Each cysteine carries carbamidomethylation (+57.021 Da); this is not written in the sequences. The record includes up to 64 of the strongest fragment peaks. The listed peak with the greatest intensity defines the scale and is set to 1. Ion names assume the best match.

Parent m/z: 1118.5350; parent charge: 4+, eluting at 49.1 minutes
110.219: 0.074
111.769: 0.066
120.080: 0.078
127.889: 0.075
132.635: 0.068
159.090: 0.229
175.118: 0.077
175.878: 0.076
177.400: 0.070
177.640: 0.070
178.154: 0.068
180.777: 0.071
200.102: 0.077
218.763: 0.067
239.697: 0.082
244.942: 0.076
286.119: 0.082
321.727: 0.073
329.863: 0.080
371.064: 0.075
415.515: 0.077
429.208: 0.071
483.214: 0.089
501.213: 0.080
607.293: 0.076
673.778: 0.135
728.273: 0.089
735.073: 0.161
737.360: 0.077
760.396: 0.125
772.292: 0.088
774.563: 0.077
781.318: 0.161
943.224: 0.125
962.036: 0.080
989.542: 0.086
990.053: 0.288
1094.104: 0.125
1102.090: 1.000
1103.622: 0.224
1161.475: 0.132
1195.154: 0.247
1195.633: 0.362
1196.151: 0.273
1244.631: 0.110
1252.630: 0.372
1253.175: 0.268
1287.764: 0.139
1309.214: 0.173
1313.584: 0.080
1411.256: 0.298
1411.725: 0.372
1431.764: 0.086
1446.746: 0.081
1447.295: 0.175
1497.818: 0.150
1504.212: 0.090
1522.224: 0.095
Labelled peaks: 175.118 is y1 +R, 989.542 is y18++, 1102.090 is y20++ +PQ, 735.073 is y20+++, 1252.630 is y22++ +DW, 1411.256 is y25++ +GFL, 1446.746 is y26++ +A, 200.102 is b2 +QA, 1497.818 is y13-NH3, 120.080 is immonium F, 159.090 is immonium W, 990.053 is y18++ isotope
Peptide: QAIDDDCNQTGQMTAGFLDWPQGTFASQVTLEGDKLKVER isolated at M+1 (60%)

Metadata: Organism: Homo sapiens. Protease: trypsin. Fragmentation: HCD.